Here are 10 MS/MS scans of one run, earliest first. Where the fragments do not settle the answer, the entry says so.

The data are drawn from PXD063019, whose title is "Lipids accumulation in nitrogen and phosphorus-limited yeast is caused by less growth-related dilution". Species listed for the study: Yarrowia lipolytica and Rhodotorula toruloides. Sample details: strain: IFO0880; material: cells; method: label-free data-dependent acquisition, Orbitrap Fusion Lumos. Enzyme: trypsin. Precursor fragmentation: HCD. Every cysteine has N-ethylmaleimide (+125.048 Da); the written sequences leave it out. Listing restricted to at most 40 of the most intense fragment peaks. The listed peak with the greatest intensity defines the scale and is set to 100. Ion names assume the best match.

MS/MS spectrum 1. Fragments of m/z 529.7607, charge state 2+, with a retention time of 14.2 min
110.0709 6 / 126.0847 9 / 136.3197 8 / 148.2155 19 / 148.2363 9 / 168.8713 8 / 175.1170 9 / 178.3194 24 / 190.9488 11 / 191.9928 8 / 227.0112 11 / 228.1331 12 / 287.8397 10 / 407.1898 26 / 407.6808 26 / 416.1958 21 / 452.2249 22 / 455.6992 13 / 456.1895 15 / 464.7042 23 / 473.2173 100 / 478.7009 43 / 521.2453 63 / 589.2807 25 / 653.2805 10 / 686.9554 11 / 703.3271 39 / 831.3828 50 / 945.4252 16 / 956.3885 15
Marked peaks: none made
Best candidate: no peptide assigned
Neutral mass: 1057.507 Da

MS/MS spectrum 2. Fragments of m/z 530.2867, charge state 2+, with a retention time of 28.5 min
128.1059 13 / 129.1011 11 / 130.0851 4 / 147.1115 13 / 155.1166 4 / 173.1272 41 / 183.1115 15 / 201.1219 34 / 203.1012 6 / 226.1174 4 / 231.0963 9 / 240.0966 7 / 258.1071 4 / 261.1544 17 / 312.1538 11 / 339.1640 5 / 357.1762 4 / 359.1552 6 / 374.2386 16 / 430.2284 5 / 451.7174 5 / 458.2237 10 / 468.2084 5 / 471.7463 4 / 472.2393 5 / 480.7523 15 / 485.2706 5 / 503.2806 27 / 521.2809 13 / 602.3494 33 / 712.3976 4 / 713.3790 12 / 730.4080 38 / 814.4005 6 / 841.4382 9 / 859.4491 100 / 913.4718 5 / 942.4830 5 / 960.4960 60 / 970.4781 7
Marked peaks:
129.10 y1-18
130.09 y1-17
147.11 y1
173.13 a2
183.11 b2-18
201.12 b2
240.10 internal EQ-18
258.11 internal EQ
312.15 b3-18
339.16 internal VEQ-18
357.18 internal VEQ
374.24 y3
430.23 y7^2+
458.22 b4
521.28 precursor-18^2+
602.35 y5
712.40 y6-18
713.38 y6-17
730.41 y6
841.44 y7-18
859.45 y7
Best candidate: TVEQDLVQK
Conf.: 0.65
Next best: VTEQDLVQK, probability 0.20; another sequence or form, probability 0.15
Neutral mass: 1058.559 Da

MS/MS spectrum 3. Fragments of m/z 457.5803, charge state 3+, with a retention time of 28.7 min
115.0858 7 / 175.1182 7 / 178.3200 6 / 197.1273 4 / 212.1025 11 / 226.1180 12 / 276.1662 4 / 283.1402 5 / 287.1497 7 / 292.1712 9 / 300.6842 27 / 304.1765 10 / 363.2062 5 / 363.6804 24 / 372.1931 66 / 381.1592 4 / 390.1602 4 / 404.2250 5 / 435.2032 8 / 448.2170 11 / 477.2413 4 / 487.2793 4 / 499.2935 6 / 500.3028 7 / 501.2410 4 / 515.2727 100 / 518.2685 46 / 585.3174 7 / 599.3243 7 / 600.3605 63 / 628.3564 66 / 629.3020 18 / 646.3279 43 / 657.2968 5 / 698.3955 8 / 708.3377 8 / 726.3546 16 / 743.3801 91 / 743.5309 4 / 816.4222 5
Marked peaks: none made
Best candidate: none found
Neutral mass: 1369.719 Da

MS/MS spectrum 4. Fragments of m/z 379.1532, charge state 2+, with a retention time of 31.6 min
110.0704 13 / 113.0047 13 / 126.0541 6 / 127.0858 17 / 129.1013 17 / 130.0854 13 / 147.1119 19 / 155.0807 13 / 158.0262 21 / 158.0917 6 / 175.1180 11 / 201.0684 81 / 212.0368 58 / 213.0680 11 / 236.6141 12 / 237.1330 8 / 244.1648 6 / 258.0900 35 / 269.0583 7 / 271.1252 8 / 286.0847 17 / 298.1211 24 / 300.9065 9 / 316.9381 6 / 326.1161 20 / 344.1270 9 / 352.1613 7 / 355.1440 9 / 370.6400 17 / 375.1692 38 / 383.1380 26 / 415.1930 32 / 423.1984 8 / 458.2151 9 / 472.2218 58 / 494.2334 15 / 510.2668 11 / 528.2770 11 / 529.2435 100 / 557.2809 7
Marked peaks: none made
Best candidate: not identified
Neutral mass: 756.292 Da

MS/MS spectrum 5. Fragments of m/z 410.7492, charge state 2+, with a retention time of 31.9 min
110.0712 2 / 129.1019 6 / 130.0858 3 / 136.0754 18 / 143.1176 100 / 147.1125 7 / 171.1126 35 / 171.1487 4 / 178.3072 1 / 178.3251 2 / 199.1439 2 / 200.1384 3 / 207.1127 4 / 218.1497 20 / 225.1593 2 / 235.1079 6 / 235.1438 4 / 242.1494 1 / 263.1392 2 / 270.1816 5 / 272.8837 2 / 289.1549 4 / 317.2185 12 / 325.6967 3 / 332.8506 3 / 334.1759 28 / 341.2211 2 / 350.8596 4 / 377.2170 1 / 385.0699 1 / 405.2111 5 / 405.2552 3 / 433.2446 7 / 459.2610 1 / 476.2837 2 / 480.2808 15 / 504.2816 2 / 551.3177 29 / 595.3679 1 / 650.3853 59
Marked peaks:
129.10 y1-18
130.09 y1-17
136.08 Y immonium
143.12 a2
147.11 y1
171.11 b2
171.15 internal VV-28
199.14 internal VV
200.14 y2-18
207.11 internal AY-28
218.15 y2
235.11 internal AY
235.14 internal YV-28
263.14 internal YV
270.18 b3
317.22 y3
325.70 y6^2+
334.18 internal VAY
341.22 b4
405.21 internal AYVA
433.24 internal VVAY
476.28 a5
480.28 y4
504.28 b5
551.32 y5
650.39 y6
Best candidate: AVVAYVAK
Conf.: 0.95
Next best: -
PTMs: none | Calculated monoisotopic mass: 819.4854 Da | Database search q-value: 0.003 | Neutral mass: 819.484 Da | Order not fixed by the main ion series: A1-V2

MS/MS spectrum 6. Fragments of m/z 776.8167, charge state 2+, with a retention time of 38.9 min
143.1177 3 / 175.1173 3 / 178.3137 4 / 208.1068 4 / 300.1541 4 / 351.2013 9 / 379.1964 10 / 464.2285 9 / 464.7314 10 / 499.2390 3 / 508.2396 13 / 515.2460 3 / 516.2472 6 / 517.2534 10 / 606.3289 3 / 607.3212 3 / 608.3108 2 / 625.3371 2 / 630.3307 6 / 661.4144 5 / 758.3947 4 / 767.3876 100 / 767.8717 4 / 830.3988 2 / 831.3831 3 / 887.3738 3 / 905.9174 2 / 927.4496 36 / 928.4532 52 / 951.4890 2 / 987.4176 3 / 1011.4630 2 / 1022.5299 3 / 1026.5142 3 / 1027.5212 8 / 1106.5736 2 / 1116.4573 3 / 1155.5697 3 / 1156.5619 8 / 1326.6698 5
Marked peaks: none made
Best candidate: not identified
Neutral mass: 1551.619 Da

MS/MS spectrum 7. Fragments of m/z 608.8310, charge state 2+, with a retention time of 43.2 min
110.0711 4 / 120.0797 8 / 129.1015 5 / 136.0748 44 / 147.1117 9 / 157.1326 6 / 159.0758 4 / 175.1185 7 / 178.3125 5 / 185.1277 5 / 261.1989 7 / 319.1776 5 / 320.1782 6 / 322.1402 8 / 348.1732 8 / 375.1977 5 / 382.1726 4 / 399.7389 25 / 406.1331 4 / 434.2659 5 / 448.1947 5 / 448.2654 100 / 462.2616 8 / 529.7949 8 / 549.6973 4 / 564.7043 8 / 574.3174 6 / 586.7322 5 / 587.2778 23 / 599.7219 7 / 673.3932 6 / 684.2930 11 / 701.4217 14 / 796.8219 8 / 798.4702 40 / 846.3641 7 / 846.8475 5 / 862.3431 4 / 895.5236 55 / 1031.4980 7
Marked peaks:
129.10 y1-18
136.07 Y immonium
147.11 y1
159.08 b2
322.14 b3
399.74 y8^2+
448.27 y9^2+
529.79 y10^2+
701.42 y7
798.47 y8
895.52 y9
Best candidate: SAYPPPSSLVAK
Conf.: 0.90
Next best: -
PTMs: none | Calculated monoisotopic mass: 1215.6499 Da | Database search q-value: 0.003 | Organism: Rhodotorula toruloides | Neutral mass: 1215.647 Da | Order not fixed by the main ion series: S1-A2, P6-A11

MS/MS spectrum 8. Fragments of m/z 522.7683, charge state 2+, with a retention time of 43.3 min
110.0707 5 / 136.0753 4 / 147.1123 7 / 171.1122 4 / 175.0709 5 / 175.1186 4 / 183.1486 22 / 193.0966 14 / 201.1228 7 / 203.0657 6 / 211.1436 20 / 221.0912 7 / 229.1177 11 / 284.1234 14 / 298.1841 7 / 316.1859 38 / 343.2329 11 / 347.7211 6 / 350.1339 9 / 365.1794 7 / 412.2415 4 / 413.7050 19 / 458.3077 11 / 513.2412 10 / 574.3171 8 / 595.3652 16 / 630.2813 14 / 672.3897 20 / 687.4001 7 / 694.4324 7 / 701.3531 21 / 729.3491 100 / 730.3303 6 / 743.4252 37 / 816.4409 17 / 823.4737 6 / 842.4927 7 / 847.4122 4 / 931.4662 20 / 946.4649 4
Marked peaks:
201.12 y2-18
316.19 y3
365.18 b7^2+
413.71 b8^2+
630.28 b6
701.35 a7
729.35 b7
Best candidate: DRDGSVVPIS
Conf.: 0.55
Next best: another sequence or form, probability 0.45
Neutral mass: 1043.522 Da
Probable co-eluting peptide: LDELNAEIK/2 at m/z 522.78, with y1 147.11, b2 229.12, y5 574.32, y6 687.40, y7 816.44, y8 931.47

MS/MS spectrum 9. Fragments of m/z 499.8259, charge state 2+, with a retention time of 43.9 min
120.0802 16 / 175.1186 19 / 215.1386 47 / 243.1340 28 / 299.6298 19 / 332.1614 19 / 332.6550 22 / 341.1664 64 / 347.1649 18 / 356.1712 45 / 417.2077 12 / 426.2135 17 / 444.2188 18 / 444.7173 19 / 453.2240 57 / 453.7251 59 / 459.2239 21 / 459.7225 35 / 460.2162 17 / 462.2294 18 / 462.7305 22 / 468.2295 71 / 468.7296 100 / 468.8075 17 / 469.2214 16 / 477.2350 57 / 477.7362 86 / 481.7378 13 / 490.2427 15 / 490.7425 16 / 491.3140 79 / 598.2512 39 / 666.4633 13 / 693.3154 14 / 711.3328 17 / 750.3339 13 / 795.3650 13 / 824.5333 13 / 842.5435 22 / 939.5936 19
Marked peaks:
175.12 y1
491.31 precursor-17^2+
666.46 b6
824.53 b8
842.54 y8
Best candidate: RLAVLIGTR
Conf.: 0.50
Next best: another sequence or form, probability 0.50
Neutral mass: 997.637 Da

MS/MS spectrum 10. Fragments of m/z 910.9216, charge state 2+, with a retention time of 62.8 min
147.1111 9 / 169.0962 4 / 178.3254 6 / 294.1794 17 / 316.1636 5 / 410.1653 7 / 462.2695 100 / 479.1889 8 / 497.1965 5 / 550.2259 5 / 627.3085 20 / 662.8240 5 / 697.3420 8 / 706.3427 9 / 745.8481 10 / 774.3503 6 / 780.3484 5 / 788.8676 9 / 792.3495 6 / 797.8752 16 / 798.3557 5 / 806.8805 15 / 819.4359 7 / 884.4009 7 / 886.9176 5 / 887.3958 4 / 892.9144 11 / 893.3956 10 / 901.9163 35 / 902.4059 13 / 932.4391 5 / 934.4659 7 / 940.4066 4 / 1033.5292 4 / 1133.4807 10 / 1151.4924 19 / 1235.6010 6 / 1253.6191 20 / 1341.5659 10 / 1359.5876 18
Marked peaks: none made
Best candidate: unidentified
Neutral mass: 1819.829 Da